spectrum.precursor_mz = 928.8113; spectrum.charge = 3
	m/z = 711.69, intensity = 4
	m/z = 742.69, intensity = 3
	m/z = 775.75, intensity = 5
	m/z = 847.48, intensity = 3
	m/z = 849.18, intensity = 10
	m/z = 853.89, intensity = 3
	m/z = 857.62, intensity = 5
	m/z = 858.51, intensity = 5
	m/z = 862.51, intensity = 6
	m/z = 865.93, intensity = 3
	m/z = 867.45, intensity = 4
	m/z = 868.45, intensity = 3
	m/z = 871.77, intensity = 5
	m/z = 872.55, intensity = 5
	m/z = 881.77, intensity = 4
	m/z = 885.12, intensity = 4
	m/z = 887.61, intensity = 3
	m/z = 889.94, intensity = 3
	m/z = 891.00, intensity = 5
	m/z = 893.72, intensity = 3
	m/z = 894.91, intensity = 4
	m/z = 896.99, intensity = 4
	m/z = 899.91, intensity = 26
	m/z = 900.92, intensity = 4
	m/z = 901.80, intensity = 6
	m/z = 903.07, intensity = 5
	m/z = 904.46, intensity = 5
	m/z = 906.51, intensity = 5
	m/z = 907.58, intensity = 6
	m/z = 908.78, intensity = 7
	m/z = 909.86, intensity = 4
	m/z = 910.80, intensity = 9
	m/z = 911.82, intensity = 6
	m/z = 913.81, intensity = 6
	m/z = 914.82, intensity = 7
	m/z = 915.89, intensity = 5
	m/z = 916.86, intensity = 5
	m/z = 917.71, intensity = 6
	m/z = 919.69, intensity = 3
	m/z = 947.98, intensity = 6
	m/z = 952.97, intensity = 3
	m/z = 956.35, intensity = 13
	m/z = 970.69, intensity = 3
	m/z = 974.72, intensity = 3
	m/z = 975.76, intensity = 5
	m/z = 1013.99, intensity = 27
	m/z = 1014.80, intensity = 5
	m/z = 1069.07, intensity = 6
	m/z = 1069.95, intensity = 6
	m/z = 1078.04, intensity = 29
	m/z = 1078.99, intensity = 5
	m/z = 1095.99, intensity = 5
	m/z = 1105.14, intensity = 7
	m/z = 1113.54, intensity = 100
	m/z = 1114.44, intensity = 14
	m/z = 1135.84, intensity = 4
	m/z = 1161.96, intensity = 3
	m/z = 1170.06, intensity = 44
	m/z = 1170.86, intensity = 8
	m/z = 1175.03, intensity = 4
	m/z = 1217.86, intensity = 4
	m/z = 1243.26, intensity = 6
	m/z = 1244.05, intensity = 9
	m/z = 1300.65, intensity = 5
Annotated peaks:
- 849.18: y(16)^2
- 899.91: y(17)^2
- 956.35: y(18)^2
- 1013.99: y(19)^2
- 1078.04: y(20)^2
- 1113.54: y(21)^2
- 1170.06: y(22)^2
Sequence: ANNFIAQDITFQNTAGAINHQAVAVR
Match probability: 99%
Mods: none | Calculated monoisotopic mass: 2783.4103 Da | Precursor error: +0.6 ppm | Intensity explained: 47% | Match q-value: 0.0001 | Neutral mass: 2783.412 Da | Order not shown by the fragments: A1-F4, F11-R26

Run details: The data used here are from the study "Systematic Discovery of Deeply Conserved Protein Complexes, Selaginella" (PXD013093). The specimen is from Selaginella moellendorffii. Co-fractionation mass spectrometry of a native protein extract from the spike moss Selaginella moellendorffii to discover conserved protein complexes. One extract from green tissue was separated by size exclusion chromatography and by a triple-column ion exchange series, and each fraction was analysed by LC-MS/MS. The protease here was trypsin. The peptides were measured on Orbitrap Fusion Lumos. The fragment scans are low resolution (about ±0.5 m/z).